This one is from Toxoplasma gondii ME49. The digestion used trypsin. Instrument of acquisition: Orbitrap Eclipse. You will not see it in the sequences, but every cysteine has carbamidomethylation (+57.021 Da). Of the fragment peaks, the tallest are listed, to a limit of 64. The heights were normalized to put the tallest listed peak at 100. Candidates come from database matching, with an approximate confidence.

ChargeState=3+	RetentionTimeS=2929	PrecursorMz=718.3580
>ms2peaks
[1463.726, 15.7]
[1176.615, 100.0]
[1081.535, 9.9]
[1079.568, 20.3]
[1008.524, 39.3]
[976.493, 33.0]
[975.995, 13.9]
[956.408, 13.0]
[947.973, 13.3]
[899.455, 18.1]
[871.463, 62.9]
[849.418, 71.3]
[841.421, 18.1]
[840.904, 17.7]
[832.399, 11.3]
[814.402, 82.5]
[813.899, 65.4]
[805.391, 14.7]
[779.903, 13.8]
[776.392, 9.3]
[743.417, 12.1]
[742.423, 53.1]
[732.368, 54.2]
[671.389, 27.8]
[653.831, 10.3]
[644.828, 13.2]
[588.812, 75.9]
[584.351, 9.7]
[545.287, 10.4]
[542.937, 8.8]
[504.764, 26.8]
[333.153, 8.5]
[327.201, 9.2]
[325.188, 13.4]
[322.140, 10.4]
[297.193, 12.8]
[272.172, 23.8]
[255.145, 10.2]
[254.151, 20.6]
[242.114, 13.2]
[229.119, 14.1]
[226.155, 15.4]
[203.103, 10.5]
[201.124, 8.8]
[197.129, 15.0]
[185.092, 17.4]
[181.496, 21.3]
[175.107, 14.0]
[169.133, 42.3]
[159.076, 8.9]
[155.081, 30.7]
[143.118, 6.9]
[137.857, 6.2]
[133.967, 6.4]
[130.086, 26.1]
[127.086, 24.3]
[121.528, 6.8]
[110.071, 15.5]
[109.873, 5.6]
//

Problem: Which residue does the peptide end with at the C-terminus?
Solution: R = arginine.

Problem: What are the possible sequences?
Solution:
* TTGPVAYGTEPAHEASVNVPR (99%)

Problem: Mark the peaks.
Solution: y2 (272.172) | y5 (584.351) | y6 (671.389) | y7 (742.423) | y8 (871.463) | y9 (1008.524) | y9(2+) (504.764) | y10 (1079.568) | y11 (1176.615) | y11(2+) (588.812) | y14 (1463.726) | y14(2+) (732.368) | y15(2+) (813.899) | y16(2+) (849.418) | y19(2+) (975.995) | b2 (203.103) | y2-17 (255.145) | y15-17(2+) (805.391) | y16-17(2+) (840.904) | b2-18 (185.092) | b3-18 (242.114) | a2 (175.107) | internal GP-28 (127.086) | internal GP (155.081) | internal TG (159.076) | internal PV-28 (169.133) | internal PV (197.129) | internal GPV (254.151) | internal YGT (322.140) | internal GPVA (325.188) | immonium H (110.071) | y15(2+) M+1 (814.402)

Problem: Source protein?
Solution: Uncharacterized protein (TGME49_239010, S8F4W1), residues 557 to 577.